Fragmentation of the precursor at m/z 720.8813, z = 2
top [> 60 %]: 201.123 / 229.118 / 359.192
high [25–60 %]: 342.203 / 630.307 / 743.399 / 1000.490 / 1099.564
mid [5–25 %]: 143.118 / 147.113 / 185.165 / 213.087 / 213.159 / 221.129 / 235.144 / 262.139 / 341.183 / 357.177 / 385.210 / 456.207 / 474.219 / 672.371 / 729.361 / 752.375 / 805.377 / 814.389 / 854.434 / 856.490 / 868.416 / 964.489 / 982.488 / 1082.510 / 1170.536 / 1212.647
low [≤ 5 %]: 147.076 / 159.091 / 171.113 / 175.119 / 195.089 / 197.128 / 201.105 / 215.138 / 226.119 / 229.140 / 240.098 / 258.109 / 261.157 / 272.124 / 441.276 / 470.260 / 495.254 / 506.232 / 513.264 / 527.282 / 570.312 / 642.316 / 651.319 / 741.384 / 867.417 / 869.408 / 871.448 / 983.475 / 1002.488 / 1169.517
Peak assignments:
  147.113 y1
  262.139 y2
  359.192 y3
  474.219 y4
  630.307 y6
  743.399 y7
  871.448 y8
  1000.490 y9
  1099.564 y10
  1212.647 y11
  229.118 b2
  342.203 b3
  441.276 b4
  570.312 b5
  341.183 y3-H2O
  456.207 y4-H2O
  854.434 y8-NH3
  982.488 y9-H2O
  983.475 y9-NH3
  201.123 a2
  143.118 int. LG-CO
  171.113 int. LG
  185.165 int. IV-CO
  213.087 int. DP
  213.159 int. IV
  240.098 int. EQ-H2O
  258.109 int. EQ
  272.124 int. GVD
  357.177 int. VEQ
  385.210 int. LGVD
  470.260 int. IVEQ
Best hit: DIIVEQLGVDPDK
Assignment confidence: 99%
Modifications: none; Formula: C63H105N15O23; Precursor error: -1.9 ppm; Matched intensity: 77%; Backbone bonds with an ion: 10 of 12; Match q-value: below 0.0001; Source protein: Acyl carrier protein (acpP, Q6MLJ8); Residues: 9-21; Neutral mass: 1439.748 Da

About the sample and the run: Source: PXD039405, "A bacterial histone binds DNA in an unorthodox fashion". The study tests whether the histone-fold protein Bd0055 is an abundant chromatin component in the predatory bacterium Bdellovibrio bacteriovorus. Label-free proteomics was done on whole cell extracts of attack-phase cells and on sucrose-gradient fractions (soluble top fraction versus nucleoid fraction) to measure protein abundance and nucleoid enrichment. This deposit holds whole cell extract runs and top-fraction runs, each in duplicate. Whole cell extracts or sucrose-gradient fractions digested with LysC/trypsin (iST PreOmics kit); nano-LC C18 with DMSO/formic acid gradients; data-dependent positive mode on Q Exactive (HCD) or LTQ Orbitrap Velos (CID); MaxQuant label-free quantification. Sample details: organism: Bdellovibrio bacteriovorus; material: cells; extract: whole cell extract; method: Q Exactive, HCD, 120 min gradient. The protein sample was treated with trypsin for digestion. The fragments were produced by HCD.